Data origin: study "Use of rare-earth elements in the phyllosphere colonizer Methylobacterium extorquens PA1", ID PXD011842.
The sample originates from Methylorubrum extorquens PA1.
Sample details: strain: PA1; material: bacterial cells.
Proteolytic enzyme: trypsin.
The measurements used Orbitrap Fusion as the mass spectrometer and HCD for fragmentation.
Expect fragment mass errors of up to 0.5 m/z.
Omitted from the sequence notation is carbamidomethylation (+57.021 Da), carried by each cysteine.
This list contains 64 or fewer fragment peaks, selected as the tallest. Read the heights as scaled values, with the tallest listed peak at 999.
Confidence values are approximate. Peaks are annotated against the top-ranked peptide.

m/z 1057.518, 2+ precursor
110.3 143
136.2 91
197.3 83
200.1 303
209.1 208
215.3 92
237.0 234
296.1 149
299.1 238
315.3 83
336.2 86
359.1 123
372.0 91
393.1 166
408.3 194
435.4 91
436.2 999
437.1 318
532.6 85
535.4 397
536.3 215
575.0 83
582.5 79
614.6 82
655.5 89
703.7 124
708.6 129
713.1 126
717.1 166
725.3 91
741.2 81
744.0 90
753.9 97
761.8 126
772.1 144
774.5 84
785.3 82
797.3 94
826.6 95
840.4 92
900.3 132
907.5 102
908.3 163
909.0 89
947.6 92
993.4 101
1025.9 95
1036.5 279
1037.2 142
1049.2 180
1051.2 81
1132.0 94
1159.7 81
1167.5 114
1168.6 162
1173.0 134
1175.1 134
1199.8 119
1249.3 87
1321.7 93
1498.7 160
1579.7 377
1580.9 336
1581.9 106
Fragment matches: 1167.5 y11, 1579.7 y15, 908.3 y17^2+, 200.1 b2, 299.1 b3, 436.2 b4, 535.4 b5, 947.6 b9, 408.3 a4, 437.1 b4 iso1, 1580.9 y15 iso1
Top hit: (+43.01)-GVVHVPDSISDETAAAMMLK
Match confidence: possible, 40%
Other candidates: none of these, possible, 60%
Observed mass: 2113.021 Da